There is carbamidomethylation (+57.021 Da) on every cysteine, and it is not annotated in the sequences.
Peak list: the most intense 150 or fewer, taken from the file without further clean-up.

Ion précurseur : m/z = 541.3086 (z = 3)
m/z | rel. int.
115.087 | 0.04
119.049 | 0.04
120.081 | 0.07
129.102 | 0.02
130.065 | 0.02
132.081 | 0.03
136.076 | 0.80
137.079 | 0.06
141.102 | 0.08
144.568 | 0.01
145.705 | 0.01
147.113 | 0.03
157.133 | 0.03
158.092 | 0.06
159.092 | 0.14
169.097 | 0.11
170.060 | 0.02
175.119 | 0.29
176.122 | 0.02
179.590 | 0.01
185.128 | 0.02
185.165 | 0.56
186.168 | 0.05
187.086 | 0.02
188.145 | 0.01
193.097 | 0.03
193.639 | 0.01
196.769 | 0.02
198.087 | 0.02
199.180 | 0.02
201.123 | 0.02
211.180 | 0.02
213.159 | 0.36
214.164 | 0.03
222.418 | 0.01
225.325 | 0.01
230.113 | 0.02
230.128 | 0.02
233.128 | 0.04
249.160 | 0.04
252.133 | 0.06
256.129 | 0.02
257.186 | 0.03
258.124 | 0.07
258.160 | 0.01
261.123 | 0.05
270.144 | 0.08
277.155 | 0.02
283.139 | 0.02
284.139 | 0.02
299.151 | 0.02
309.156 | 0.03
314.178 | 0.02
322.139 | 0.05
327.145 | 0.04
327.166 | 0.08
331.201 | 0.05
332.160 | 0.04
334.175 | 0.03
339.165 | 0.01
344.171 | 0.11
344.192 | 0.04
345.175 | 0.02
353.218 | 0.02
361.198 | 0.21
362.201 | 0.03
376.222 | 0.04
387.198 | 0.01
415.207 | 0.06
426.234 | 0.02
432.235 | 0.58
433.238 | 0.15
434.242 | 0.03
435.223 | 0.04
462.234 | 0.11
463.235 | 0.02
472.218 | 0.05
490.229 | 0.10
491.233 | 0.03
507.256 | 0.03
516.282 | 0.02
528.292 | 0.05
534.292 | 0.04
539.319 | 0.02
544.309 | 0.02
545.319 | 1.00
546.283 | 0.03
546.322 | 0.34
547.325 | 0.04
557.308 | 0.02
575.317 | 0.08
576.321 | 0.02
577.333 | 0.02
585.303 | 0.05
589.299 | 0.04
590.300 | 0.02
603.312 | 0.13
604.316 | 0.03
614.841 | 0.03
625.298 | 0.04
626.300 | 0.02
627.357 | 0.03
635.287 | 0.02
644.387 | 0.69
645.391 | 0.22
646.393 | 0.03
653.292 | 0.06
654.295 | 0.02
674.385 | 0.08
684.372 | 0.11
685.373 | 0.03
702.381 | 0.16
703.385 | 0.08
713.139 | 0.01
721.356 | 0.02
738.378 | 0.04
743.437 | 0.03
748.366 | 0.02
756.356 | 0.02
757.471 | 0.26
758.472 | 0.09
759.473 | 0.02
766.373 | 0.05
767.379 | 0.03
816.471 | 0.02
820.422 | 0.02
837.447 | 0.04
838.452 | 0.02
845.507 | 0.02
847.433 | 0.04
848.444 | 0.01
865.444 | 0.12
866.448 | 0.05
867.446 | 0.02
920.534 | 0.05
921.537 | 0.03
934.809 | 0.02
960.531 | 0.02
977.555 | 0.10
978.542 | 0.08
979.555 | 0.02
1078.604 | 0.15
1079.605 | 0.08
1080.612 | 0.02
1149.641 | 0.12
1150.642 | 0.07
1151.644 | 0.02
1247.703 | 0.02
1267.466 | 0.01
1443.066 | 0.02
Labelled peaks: 175.12 -> y1 +R | 361.20 -> y2 +W | 432.24 -> y3 +A | 545.32 -> y4 +L | 644.39 -> y5 +V | 757.47 -> y6 +L | 920.53 -> y7 +Y | 977.56 -> y8 +G | 1078.60 -> y9 +T | 1149.64 -> y10 +A | 213.16 -> b2 +VL | 376.22 -> b3 +Y | 544.31 -> b5 +PA | 702.38 -> b7 +TG | 865.44 -> b8 +Y | 158.09 -> y1-NH3 | 344.17 -> y2-NH3 | 415.21 -> y3-NH3 | 528.29 -> y4-NH3 | 614.84 -> y11-H2O^2 | 684.37 -> b7-H2O | 847.43 -> b8-H2O | 185.17 -> a2 | 674.39 -> a7 | 837.45 -> a8 | 141.10 -> internal PA-CO | 157.13 -> internal LA-CO | 169.10 -> internal PA | 185.13 -> internal LA | 230.11 -> internal ATG | 230.13 -> internal AW-CO | 233.13 -> internal YP-CO | 249.16 -> internal LY-CO | 252.13 -> internal PAT-H2O | 258.12 -> internal AW | 261.12 -> internal YP | 270.14 -> internal PAT | 277.16 -> internal LY | 322.14 -> internal TGY | 327.17 -> internal PATG | 332.16 -> internal YPA | 334.18 -> internal GYL | 435.22 -> internal TGYL | 490.23 -> internal PATGY | 603.31 -> internal PATGYL | 136.08 -> imm(Y) | 159.09 -> imm(W) | 137.08 -> imm(Y)+i | 176.12 -> y1+i | 186.17 -> a2+i | 214.16 -> b2+i | 345.18 -> y2-NH3+i | 362.20 -> y2+i | 433.24 -> y3+i | 434.24 -> y3+2i | 491.23 -> internal PATGY+i | 546.32 -> y4+i | 547.33 -> y4+2i | 604.32 -> internal PATGYL+i | 645.39 -> y5+i | 646.39 -> y5+2i | 685.37 -> b7-H2O+i | 703.39 -> b7+i | 758.47 -> y6+i | 759.47 -> y6+2i | 838.45 -> a8+i | 848.44 -> b8-H2O+i | 866.45 -> b8+i | 867.45 -> b8+2i | 921.54 -> y7+i | 1079.61 -> y9+i | 1080.61 -> y9+2i | 1150.64 -> y10+i | 1151.64 -> y10+2i
Ranking:
  VLYPATGYLVLAWR (99%)
Mods: none | Formula: C80H120N18O18 | Calculated monoisotopic mass: 1620.9028 Da | Bond coverage: 12 of 13 | Neutral mass: 1620.904 Da | Order taken from the database: V1-L2

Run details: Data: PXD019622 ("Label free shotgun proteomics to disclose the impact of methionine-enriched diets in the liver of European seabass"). Material from Dicentrarchus labrax was analysed. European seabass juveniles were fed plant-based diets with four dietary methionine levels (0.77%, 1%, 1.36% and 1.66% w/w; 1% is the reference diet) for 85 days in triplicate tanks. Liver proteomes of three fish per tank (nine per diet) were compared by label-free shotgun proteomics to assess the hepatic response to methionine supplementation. Recorded for this sample: material: liver; time: 85 days of feeding. Cleavage enzyme: trypsin. Instrument | Q Exactive.